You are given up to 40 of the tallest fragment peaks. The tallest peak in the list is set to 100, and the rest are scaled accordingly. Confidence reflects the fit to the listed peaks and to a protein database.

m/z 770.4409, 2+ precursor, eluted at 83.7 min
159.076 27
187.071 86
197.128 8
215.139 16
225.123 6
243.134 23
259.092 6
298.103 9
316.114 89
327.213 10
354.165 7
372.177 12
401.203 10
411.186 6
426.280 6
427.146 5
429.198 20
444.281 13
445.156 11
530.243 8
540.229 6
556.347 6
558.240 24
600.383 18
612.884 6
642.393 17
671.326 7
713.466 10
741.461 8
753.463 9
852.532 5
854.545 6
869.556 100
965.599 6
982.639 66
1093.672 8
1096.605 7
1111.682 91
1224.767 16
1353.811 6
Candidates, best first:
1. GEEIEIVGIRPTVK 99%
Elemental formula: C68H118N18O22
Theoretical neutral mass: 1538.8668 Da
Error: +0.3 ppm
Backbone bonds with an ion: 8 of 13
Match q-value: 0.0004
Neutral mass: 1538.867 Da
Termini: one end was not made by the enzyme
Residues the ladder does not order: G1-E2, V7-G8, P11-K14
What each peak is:
| m/z | ion |
|---|---|
| 444.281 | y4+ |
| 600.383 | y5+ |
| 713.466 | y6+ |
| 869.556 | y8+ |
| 982.639 | y9+ |
| 1111.682 | y10+ |
| 556.347 | y10++ |
| 1224.767 | y11+ |
| 612.884 | y11++ |
| 1353.811 | y12+ |
| 187.071 | b2+ |
| 316.114 | b3+ |
| 429.198 | b4+ |
| 558.240 | b5+ |
| 671.326 | b6+ |
| 1096.605 | b10+ |
| 753.463 | y7-NH3+ |
| 852.532 | y8-NH3+ |
| 1093.672 | y10-H2O+ |
| 298.103 | b3-H2O+ |
| 411.186 | b4-H2O+ |
| 540.229 | b5-H2O+ |
| 159.076 | a2+ |
| 401.203 | a4+ |
| 530.243 | a5+ |
| 215.139 | int. EI-CO |
| 225.123 | int. EI-H2O |
| 243.134 | int. EI |
| 259.092 | int. EE |
| 327.213 | int. GIR |
| 354.165 | int. EEI-H2O |
| 372.177 | int. EEI |
| 426.280 | int. VGIR |

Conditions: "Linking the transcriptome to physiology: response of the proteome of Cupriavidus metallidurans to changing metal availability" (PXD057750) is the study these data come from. organism=Cupriavidus metallidurans CH34. Sample details: medium: Tris-buffered mineral salt medium with sodium gluconate. Protease for the digest: trypsin. Precursors were fragmented using HCD; instrument: Orbitrap Exploris 480.